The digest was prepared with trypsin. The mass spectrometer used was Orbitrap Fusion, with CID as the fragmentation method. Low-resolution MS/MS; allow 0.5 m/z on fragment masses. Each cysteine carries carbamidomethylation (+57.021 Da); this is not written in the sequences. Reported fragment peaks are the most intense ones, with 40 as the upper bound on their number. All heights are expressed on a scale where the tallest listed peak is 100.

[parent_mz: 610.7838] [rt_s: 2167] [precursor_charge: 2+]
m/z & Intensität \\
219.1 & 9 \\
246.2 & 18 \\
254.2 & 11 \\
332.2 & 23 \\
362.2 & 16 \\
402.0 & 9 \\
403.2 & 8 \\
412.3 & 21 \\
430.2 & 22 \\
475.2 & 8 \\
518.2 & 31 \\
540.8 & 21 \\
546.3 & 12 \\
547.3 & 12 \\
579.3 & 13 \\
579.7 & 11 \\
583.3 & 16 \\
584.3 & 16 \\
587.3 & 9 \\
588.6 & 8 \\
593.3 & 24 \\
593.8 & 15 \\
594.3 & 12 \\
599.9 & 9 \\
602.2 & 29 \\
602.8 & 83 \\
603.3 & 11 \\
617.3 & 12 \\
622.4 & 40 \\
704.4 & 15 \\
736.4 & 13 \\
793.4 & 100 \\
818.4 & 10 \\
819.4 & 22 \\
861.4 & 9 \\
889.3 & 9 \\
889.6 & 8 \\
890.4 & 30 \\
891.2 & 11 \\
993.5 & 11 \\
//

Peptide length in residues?
12 residues in total.

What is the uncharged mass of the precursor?
The neutral mass is 1219.553 Da, from (m/z − 1.00728) × 2.

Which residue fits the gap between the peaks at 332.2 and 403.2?
Gap of 71.0 observed, consistent with residue mass 71.0 for alanine (A).

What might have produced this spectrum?
M[Oxidation]ALANSAANDAR
Posterior probability: 0.99
Competing matches: -

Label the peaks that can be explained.
b3 (332.2); y2 (246.2); y7 (704.4); y6 (617.3); y5 (546.3); y8 (818.4); y9 (889.3); b6-NH3 (587.3); b2 (219.1); b4 (403.2); y4 (475.2)

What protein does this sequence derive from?
Amine oxidase (AB1Y20_008853, A0AB34IUJ0), residues 421 to 432.

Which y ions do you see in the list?
y2, y4, y5, y6, y7, y8 and y9.

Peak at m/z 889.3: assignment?
Peak at m/z 889.3, assigned y9: the last 9 residues (ANSAANDAR), charge 1+.